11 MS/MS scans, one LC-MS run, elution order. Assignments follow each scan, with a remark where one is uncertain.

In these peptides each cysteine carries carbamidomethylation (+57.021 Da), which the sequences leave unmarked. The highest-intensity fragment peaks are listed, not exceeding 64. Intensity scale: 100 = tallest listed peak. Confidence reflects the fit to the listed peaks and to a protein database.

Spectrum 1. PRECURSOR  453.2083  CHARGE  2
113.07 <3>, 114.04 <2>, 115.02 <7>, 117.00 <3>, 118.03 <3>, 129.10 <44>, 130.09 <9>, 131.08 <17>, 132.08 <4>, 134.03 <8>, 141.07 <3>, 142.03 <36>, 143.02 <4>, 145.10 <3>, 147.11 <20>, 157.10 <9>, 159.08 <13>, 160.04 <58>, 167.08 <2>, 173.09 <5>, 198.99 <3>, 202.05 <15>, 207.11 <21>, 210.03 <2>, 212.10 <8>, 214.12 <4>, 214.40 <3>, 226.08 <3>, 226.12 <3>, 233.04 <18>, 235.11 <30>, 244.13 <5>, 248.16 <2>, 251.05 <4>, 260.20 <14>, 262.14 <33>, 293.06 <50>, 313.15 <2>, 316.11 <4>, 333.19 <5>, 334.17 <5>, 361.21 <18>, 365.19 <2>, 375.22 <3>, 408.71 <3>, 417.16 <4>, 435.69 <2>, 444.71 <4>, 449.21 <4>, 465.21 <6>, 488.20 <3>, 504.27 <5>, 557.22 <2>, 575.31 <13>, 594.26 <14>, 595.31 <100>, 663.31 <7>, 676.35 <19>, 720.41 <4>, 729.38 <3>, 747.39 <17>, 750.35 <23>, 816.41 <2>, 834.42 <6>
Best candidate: NQGSGEWK
How sure: about even, 50%
Could also be: nothing close
Neutral mass: 904.402 Da
Matched peaks: y1-H2O (129.10), y1 (147.11), y1-NH3 (130.09), y6 (663.31), y2 (333.19), b2-NH3 (226.08)

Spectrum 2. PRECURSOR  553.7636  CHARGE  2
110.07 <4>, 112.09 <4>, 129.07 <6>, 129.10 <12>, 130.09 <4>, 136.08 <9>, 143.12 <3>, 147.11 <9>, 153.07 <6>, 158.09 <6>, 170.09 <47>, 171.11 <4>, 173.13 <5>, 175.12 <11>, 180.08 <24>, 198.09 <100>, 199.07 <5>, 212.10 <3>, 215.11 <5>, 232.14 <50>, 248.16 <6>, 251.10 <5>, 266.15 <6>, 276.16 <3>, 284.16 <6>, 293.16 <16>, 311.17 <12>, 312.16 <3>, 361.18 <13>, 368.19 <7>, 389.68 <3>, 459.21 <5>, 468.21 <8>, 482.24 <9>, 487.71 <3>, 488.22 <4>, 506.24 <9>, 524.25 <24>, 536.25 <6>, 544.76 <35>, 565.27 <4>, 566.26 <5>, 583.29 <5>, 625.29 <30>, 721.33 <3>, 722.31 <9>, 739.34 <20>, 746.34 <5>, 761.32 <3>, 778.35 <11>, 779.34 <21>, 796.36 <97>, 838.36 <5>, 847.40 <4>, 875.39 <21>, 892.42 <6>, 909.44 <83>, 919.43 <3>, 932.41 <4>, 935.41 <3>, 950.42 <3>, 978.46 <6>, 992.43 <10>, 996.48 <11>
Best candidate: QS[Dehydrated]IGNTYEGR
How sure: highly likely, 90%
Could also be: nothing close
Elemental formula: C46H71N15O17 | Explained intensity: 81% | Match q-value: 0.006 | Protein match: Carboxypeptidase B (cpb1, F1QJN9) | Protein positions: 141-150 | Protein's organism: Danio rerio | Neutral mass: 1105.513 Da
Matched peaks: b2 (198.09), y7 (796.36), y8 (909.44), y2 (232.14), a2 (170.09), precursor-H2O++ (544.76), y5 (625.29), b2-H2O (180.08), y4 (524.25), y7-NH3 (779.34), b8 (875.39), y6 (739.34), b3-H2O (293.16), y3 (361.18), b3 (311.17), y1 (175.12), y7-H2O (778.35), y6-NH3 (722.31), imm Y (136.08), b5 (482.24), b4 (368.19), y9 (978.46), y1-NH3 (158.09), y8-NH3 (892.42), b6 (583.29), b6-NH3 (566.26), y2-NH3 (215.11), b6-H2O (565.27), internal-IG (171.11), imm R-NH3 (112.09), b9 (932.41), internal-IG-CO (143.12), y7-H2O++ (389.68), y6-H2O (721.33)

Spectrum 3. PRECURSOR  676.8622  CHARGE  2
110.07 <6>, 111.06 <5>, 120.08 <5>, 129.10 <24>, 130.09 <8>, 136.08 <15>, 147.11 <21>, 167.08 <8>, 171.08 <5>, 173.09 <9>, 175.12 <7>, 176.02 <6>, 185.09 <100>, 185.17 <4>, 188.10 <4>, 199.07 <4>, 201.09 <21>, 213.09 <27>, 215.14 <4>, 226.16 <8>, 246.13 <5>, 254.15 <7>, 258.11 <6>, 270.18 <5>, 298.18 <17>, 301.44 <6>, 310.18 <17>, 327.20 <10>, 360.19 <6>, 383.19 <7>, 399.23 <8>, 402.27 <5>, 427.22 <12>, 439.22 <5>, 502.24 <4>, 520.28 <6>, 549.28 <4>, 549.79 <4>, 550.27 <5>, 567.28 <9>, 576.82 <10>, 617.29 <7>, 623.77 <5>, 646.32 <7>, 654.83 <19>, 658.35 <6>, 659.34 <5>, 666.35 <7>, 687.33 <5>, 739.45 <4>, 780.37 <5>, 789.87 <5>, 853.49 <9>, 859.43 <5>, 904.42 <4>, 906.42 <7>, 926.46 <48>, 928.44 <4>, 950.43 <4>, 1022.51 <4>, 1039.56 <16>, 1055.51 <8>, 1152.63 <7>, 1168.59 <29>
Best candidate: AELGENSLHAAIK
How sure: almost certain, 99%
Could also be: nothing close
Elemental formula: C58H97N17O20 | Explained intensity: 23% | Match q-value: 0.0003 | Protein match: UDP-glucuronosyltransferase (ugt5c3, A3KPS8) | Protein positions: 422-434 | Protein's organism: Danio rerio | Neutral mass: 1351.710 Da
Matched peaks: y1-H2O (129.10), b2 (201.09), y1 (147.11), y10 (1039.56), y11++ (576.82), a2 (173.09), y8 (853.49), y1-NH3 (130.09), y11 (1152.63), imm H (110.07), y10++ (520.28), y4 (402.27), b10 (1022.51), y7 (739.45)

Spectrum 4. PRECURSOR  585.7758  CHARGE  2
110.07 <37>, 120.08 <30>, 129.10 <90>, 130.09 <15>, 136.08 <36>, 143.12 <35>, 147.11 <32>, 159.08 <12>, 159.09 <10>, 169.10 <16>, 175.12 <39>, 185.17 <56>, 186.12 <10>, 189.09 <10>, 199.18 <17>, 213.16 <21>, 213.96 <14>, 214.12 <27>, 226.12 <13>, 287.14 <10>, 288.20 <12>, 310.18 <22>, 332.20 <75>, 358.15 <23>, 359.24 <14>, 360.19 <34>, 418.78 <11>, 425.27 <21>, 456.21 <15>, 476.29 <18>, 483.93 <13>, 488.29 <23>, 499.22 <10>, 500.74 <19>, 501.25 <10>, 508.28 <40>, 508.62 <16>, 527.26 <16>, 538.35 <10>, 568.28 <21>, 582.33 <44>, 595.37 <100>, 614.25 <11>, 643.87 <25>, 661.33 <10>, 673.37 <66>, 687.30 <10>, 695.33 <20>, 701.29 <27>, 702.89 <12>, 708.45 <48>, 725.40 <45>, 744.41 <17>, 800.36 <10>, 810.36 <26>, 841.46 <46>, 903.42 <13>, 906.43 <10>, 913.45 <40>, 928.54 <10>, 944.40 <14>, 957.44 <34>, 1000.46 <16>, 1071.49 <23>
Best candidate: VNFDFDSAQK
How sure: highly likely, 85%
Could also be: nothing close
Elemental formula: C52H75N13O18 | Explained intensity: 19% | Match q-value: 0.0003 | Protein match: Eukaryotic translation initiation factor 3 subunit E-A (eif3ea, Q6DRI1) | Protein positions: 302-311 | Protein's organism: Danio rerio | Neutral mass: 1169.537 Da
Matched peaks: y1-H2O (129.10), y8 (957.44), y1 (147.11), imm F (120.08), b2 (214.12), y7 (810.36), y9 (1071.49), y6 (695.33), y1-NH3 (130.09), a2 (186.12)

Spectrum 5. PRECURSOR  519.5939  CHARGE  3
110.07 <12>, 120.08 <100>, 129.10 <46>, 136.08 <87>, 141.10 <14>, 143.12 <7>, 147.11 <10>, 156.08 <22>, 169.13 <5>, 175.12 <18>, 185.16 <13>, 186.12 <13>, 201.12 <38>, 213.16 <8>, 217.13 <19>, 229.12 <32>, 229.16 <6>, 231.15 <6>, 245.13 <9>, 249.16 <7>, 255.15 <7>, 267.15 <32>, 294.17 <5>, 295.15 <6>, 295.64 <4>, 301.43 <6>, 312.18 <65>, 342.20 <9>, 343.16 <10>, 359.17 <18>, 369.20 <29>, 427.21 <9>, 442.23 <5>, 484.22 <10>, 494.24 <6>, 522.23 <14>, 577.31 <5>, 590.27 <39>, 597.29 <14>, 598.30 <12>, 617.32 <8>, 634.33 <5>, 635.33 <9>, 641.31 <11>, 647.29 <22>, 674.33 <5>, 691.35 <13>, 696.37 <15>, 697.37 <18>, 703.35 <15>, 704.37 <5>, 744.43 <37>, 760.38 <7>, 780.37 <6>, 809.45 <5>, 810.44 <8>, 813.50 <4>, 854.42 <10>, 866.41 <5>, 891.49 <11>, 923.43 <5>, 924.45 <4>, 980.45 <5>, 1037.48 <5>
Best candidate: none found
Neutral mass: 1555.760 Da

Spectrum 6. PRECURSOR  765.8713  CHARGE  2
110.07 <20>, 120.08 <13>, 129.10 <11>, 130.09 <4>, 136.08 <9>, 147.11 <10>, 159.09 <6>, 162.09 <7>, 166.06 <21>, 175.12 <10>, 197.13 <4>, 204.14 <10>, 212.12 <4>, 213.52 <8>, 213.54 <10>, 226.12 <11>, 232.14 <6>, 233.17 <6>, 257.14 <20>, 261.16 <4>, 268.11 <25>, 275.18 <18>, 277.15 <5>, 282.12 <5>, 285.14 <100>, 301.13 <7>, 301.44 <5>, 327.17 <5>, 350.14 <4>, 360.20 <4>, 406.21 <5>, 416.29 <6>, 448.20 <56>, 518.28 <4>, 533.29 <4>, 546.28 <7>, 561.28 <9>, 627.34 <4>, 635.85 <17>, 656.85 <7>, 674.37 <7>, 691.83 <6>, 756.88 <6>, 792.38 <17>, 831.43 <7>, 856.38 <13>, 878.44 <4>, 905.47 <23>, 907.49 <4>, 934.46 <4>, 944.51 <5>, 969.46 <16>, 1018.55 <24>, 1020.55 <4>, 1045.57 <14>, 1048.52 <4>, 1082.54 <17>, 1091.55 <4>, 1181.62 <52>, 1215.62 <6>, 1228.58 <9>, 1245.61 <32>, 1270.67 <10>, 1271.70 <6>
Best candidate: FHYILYM[Oxidation]WQGR picked at isotope +1
How sure: almost certain, 98%
Could also be: nothing close
Elemental formula: C74H100N18O16S | Explained intensity: 62% | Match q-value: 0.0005 | Protein match: Villin-1 (vil1, F1QVU3) | Protein positions: 441-451 | Protein's organism: Danio rerio | Neutral mass: 1529.728 Da (M+1 peak)
Matched peaks: b2 (285.14), b3 (448.20), y9-CH4SO (1181.62), y9 (1245.61), y8-CH4SO (1018.55), y7-CH4SO (905.47), imm H (110.07), a2 (257.14), y6-CH4SO (792.38), y8 (1082.54), y7 (969.46), imm F (120.08), y6 (856.38), y1 (175.12), b4 (561.28), y9-NH3 (1228.58), imm Y (136.08), internal-HY (301.13), b5 (674.37), y4 (546.28), y10++ (691.83), y2 (232.14), imm W (159.09), internal-YI (277.15), y3 (360.20)

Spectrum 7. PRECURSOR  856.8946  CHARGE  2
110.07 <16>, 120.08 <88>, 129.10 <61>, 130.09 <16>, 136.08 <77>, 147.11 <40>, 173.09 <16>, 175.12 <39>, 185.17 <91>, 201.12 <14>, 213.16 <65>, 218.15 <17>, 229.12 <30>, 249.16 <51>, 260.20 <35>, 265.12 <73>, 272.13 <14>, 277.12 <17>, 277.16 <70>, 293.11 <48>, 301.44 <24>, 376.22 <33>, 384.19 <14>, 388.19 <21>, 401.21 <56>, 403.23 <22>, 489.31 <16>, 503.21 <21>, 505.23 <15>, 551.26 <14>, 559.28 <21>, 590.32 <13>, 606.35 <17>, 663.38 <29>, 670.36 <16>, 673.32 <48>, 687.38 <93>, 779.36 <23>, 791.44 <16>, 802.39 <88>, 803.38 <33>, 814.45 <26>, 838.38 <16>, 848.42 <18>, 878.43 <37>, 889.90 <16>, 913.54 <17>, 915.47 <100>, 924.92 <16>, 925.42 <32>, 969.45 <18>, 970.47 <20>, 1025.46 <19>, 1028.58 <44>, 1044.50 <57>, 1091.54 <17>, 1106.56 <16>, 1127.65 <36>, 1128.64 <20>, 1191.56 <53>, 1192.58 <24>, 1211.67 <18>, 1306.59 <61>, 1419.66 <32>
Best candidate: EYLDFELENGTPER picked at isotope +1
How sure: almost certain, 99%
Could also be: nothing close
Elemental formula: C75H110N18O28 | Explained intensity: 33% | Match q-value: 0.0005 | Protein match: Pre-mRNA-processing factor 39 (prpf39, Q1JPZ7) | Protein positions: 433-446 | Protein's organism: Danio rerio | Neutral mass: 1711.775 Da (M+1 peak)
Matched peaks: imm F (120.08), imm Y (136.08), a2 (265.12), y11 (1306.59), y9 (1044.50), y3 (401.21), y10 (1191.56), b2 (293.11), y6 (673.32), y1 (175.12), y12 (1419.66), y5 (559.28), b4-H2O (503.21), b3-H2O (388.19), internal-LDFE (505.23), y3-NH3 (384.19)

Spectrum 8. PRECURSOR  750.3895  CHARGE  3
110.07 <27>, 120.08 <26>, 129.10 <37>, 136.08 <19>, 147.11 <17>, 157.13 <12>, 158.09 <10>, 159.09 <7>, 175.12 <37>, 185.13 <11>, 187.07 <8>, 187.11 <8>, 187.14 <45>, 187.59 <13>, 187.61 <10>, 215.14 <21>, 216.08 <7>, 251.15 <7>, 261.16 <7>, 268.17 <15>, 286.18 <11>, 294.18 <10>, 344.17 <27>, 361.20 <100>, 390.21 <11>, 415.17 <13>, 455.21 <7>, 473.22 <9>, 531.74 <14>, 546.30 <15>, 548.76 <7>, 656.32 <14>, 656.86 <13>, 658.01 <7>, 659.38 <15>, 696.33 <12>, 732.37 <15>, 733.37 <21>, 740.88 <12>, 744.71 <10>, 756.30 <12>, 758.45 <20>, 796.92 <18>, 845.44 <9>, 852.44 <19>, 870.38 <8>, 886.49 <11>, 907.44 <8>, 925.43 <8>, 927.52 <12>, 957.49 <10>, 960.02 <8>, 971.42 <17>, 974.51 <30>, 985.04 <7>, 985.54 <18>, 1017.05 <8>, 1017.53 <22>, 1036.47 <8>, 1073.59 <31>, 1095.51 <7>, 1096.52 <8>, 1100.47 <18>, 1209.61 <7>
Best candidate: YNHLQPGDHLTDVVLNLSGR picked at isotope +1
How sure: almost certain, 99%
Could also be: nothing close
Elemental formula: C98H154N30O31 | Explained intensity: 26% | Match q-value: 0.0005 | Protein match: Lysine--tRNA ligase isoform X1 (kars1, A0AC58FXH6) | Protein positions: 125-144 | Protein's organism: Danio rerio | Neutral mass: 2248.147 Da (M+1 peak)
Matched peaks: y1 (175.12), y10 (1073.59), imm H (110.07), y7 (758.45), imm Y (136.08), y16-NH3++ (852.44), y15++ (796.92), y6 (659.38), y5 (546.30), b9++ (531.74), b5 (656.32), b3 (415.17), b12++ (696.33), y1-NH3 (158.09)

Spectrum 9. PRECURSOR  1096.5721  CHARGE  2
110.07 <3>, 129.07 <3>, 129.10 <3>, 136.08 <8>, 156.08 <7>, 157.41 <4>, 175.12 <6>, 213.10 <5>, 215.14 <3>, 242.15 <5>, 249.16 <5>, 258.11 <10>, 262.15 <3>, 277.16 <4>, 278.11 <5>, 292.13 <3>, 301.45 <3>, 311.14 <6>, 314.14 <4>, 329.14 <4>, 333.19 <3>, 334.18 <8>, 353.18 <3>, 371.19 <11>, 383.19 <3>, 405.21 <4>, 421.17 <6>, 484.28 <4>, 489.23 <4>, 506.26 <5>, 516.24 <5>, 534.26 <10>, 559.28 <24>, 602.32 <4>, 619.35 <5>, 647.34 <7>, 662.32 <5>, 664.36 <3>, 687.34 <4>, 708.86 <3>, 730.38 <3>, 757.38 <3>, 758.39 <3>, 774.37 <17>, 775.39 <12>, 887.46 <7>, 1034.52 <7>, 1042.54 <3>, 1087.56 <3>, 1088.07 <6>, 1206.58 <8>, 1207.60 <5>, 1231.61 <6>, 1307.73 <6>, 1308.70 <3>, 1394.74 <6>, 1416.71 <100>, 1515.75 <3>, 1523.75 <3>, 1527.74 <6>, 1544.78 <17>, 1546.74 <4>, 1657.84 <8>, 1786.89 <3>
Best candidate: EQALQEVSPHLFTIATLTGH
How sure: about even, 55%
Could also be: nothing close
Neutral mass: 2191.130 Da
Matched peaks: b2 (258.11), y1 (156.08), y12 (1307.73), b3-H2O (311.14), y13 (1394.74), precursor-NH3++ (1088.07), y2 (213.10), b3 (329.14), y3 (314.14), imm H (110.07), precursor-H2O++ (1087.56)

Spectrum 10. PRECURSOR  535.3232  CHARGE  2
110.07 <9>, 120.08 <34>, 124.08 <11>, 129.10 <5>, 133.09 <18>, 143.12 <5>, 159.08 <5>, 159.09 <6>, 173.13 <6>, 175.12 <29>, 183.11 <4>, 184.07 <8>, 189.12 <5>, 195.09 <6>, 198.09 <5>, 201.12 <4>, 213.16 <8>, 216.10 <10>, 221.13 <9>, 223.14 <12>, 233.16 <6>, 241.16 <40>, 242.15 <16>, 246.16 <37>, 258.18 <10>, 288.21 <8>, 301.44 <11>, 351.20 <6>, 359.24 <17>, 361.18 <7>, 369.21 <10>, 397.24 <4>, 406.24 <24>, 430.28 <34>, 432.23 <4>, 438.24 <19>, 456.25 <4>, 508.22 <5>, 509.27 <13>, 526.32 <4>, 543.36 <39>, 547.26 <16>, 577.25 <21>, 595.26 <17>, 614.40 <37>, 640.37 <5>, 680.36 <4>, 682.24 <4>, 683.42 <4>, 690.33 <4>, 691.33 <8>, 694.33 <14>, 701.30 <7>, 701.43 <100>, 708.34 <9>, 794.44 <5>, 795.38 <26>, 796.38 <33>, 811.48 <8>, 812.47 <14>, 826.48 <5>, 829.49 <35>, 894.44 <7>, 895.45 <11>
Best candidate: [Formyl]-VLQSALAAIR
How sure: highly likely, 85%
Could also be: nothing close
Elemental formula: C47H84N14O14 | Explained intensity: 56% | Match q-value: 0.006 | Protein match: Interleukin enhancer-binding factor 2 homolog (ilf2, Q6NZ06) | Protein positions: 197-206 | Protein's organism: Danio rerio | Neutral mass: 1068.632 Da
Matched peaks: y7 (701.43), b2 (241.16), y5 (543.36), y6 (614.40), y8 (829.49), y4 (430.28), y1 (175.12), y8-H2O++ (406.24), b4-H2O (438.24), y3 (359.24), internal-LQ (242.15), y8-NH3 (812.47), b5-H2O (509.27), b2-H2O (223.14), b3 (369.21), internal-QS (216.10), y8-H2O (811.48), y2 (288.21), a2 (213.16), b3-H2O (351.20), b6 (640.37), internal-SA (159.08), internal-QS-H2O (198.09), b4 (456.25), precursor-H2O++ (526.32), y7-H2O (683.42)

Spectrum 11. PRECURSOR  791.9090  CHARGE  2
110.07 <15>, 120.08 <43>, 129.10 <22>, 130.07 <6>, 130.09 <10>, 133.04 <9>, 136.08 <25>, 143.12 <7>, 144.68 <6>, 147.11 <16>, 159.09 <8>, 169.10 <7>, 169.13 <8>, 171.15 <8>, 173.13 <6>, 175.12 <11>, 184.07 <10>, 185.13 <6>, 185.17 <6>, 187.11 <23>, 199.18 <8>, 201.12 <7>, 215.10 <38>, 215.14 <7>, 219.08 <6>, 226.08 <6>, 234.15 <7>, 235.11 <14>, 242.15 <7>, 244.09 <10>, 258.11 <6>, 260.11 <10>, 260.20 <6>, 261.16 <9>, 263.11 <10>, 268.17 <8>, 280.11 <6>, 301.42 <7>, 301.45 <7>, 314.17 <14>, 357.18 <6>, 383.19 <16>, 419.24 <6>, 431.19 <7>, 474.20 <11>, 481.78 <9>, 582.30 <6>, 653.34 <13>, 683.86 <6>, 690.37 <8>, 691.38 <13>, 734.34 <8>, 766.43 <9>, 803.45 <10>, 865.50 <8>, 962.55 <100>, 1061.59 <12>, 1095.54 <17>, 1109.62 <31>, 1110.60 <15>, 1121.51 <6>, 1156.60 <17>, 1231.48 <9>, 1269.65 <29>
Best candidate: DVVCFPVIAYFPR
How sure: almost certain, 99%
Could also be: nothing close
Elemental formula: C76H111N17O18S | Explained intensity: 52% | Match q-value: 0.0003 | Protein match: Glutathione S-transferase rho (gstr, Q1L907) | Protein positions: 169-181 | Protein's organism: Danio rerio | Neutral mass: 1581.803 Da
Matched peaks: y8 (962.55), imm F (120.08), b2 (215.10), y9 (1109.62), y10 (1269.65), imm Y (136.08), a2 (187.11), b3 (314.17), internal-AY (235.11), y5 (653.34), internal-PVIAYF (691.38), b4 (474.20), y1 (175.12), internal-VC (260.11), imm C(cam) (133.04), y6 (766.43), y8++ (481.78), y7 (865.50), internal-IA (185.13), y4 (582.30), y3 (419.24)

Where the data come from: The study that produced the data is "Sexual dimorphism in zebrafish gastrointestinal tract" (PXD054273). Biological source: Danio rerio. Sample details: material: gastrointestinal tract. enzyme=trypsin. Tandem mass spectra were obtained on Q Exactive HF by means of HCD fragmentation.